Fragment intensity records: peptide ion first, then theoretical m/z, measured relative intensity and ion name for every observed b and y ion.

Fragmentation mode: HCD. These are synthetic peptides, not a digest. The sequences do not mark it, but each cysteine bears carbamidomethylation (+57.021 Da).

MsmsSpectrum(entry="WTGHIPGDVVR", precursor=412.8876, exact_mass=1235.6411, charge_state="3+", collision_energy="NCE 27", ms2=[(175.119, 50, "y1+"), (274.187, 50, "y2+"), (321.682, 920, "y6++"), (373.256, 120, "y3+"), (378.224, 10, "y7++"), (446.754, 40, "y8++"), (475.264, 30, "y9++"), (482.215, 150, "b4+"), (488.283, 90, "y4+"), (525.788, 110, "y10++"), (545.304, 300, "y5+"), (595.299, 40, "b5+"), (642.357, 1000, "y6+"), (755.441, 70, "y7+")])

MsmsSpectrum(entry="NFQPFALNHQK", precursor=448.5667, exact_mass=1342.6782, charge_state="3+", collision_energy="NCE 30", ms2=[(147.113, 120, "y1+"), (262.119, 180, "b2+"), (275.171, 160, "y2+"), (320.182, 40, "y5++"), (355.701, 70, "y6++"), (390.177, 140, "b3+"), (412.230, 190, "y3+"), (429.235, 170, "y7++"), (477.761, 1000, "y8++"), (526.273, 300, "y4+"), (639.357, 310, "y5+"), (710.394, 560, "y6+"), (857.463, 380, "y7+"), (954.516, 170, "y8+")])

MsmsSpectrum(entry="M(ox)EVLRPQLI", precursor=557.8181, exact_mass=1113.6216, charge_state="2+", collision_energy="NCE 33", ms2=[(132.102, 170, "y1+"), (245.186, 160, "y2+"), (277.085, 380, "b2+"), (323.173, 20, "b5++"), (373.245, 20, "y3+"), (376.154, 360, "b3+"), (435.729, 120, "b7++"), (470.297, 130, "y4+"), (492.271, 40, "b8++"), (626.398, 310, "y5+"), (645.339, 110, "b5+"), (739.482, 1000, "y6+"), (838.551, 740, "y7+"), (870.450, 200, "b7+"), (967.594, 190, "y8+"), (983.534, 60, "b8+")])

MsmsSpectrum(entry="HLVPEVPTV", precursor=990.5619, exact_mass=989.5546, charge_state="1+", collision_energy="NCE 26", ms2=[(251.150, 200, "b2+"), (316.187, 390, "y3+"), (350.219, 510, "b3+"), (415.255, 70, "y4+"), (576.314, 200, "b5+"), (641.350, 750, "y6+"), (675.382, 1000, "b6+"), (740.419, 170, "y7+"), (772.435, 20, "b7+"), (873.483, 30, "b8+")])

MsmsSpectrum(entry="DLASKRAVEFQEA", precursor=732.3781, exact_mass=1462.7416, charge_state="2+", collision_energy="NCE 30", ms2=[(219.098, 140, "y2+"), (229.118, 70, "b2+"), (300.155, 160, "b3+"), (347.156, 240, "y3+"), (387.187, 130, "b4+"), (421.248, 40, "b8++"), (485.769, 130, "b9++"), (494.225, 160, "y4+"), (559.304, 200, "b10++"), (582.804, 60, "y10++"), (623.333, 820, "b11++"), (671.383, 140, "b6+"), (687.854, 1000, "b12++"), (742.421, 90, "b7+"), (841.489, 520, "b8+"), (949.474, 120, "y8+"), (970.532, 690, "b9+"), (1077.569, 70, "y9+"), (1117.600, 410, "b10+"), (1164.601, 140, "y10+"), (1245.659, 330, "b11+")])

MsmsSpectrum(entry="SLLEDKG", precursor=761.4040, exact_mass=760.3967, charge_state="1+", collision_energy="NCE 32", ms2=[(201.123, 1000, "b2+"), (204.134, 620, "y2+"), (314.207, 640, "b3+"), (319.161, 860, "y3+"), (443.250, 190, "b4+"), (448.204, 470, "y4+"), (558.277, 170, "b5+"), (561.288, 460, "y5+"), (674.372, 30, "y6+"), (686.372, 60, "b6+")])

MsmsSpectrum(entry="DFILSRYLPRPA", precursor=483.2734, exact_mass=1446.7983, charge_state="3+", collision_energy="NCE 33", ms2=[(187.108, 90, "y2+"), (263.103, 140, "b2+"), (376.187, 20, "b3+"), (436.759, 10, "y7++"), (440.262, 140, "y4+"), (480.275, 160, "y8++"), (536.817, 690, "y9++"), (553.346, 10, "y5+"), (593.359, 1000, "y10++"), (666.893, 30, "y11++"), (716.409, 30, "y6+"), (732.404, 10, "b6+"), (895.467, 20, "b7+")])

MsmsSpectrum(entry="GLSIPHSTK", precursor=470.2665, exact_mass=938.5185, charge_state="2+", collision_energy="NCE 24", ms2=[(147.113, 100, "y1+"), (171.113, 250, "b2+"), (258.145, 250, "b3+"), (285.156, 60, "y5++"), (335.193, 60, "y3+"), (341.698, 20, "y6++"), (371.229, 30, "b4+"), (385.214, 130, "y7++"), (472.251, 40, "y4+"), (569.304, 1000, "y5+"), (605.341, 30, "b6+"), (682.388, 90, "y6+"), (769.420, 670, "y7+")])

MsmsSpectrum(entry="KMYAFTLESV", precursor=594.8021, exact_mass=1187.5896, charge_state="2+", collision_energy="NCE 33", ms2=[(118.086, 490, "y1+"), (205.118, 1000, "y2+"), (260.143, 30, "b2+"), (334.161, 60, "y3+"), (371.683, 20, "b6++"), (423.206, 90, "b3+"), (494.243, 130, "b4+"), (641.312, 220, "b5+"), (742.359, 420, "b6+"), (855.443, 390, "b7+"), (984.486, 310, "b8+"), (1071.518, 70, "b9+")])

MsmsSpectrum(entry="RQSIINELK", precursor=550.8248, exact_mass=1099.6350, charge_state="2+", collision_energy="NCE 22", ms2=[(147.113, 350, "y1+"), (260.197, 860, "y2+"), (356.709, 30, "b6++"), (389.239, 30, "y3+"), (421.230, 270, "b7++"), (477.772, 50, "b8++"), (485.283, 70, "b4+"), (503.282, 80, "y4+"), (598.367, 140, "b5+"), (616.366, 40, "y5+"), (712.410, 100, "b6+"), (841.453, 1000, "b7+"), (944.541, 40, "y8+"), (954.537, 500, "b8+")])